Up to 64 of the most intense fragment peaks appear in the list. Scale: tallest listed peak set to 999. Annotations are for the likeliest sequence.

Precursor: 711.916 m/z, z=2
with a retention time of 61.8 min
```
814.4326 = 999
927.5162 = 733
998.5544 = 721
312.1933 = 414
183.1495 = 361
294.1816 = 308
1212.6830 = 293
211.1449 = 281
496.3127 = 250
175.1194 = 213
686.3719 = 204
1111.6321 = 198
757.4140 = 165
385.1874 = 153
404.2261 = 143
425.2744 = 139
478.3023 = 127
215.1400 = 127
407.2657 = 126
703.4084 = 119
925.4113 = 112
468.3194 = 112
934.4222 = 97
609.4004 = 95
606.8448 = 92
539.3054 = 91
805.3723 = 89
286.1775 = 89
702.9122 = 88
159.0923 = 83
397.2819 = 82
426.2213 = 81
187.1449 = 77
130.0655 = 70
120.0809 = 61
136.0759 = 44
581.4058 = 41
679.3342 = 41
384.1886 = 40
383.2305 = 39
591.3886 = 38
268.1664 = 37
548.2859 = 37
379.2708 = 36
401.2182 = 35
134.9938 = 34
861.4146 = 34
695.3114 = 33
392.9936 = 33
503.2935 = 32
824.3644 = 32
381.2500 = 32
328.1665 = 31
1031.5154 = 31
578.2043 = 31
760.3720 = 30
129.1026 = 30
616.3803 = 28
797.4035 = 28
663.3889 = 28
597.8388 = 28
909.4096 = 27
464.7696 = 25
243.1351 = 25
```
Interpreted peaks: immonium F 120.0809, y1+ 175.1194, a2+ 183.1495, internal LT-CO 187.1449, b2+ 211.1449, internal LT 215.1400, internal TLA-H2O 268.1664, internal TLA 286.1775, b3-H2O+ 294.1816, b3+ 312.1933, a4+ 397.2819, b4-H2O+ 407.2657, b4+ 425.2744, y3+ 426.2213, a5+ 468.3194, b5-H2O+ 478.3023, b5+ 496.3127, y4+ 539.3054, a6+ 581.4058, b6-H2O+ 591.3886, y11-H2O++ 597.8388, y11++ 606.8448, b6+ 609.4004, y12++ 663.3889, y5+ 686.3719, precursor-H2O++ 702.9122, precursor-NH3++ 703.4084, y6+ 757.4140, y7-NH3+ 797.4035, y7+ 814.4326, y8+ 927.5162, y9+ 998.5544, y11+ 1212.6830
Top hit: PLTLALGAFLNHR
Match confidence: very high
Modifications: none | Chemical formula: C66H107N19O16 | Calculated mass: 1421.8143 Da | Share of listed intensity explained: 80% | Backbone bonds with an ion: 11 of 12 | Precursor neutral mass: 1421.817 Da

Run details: Organism(s): Homo sapiens. The fragmentation method was HCD.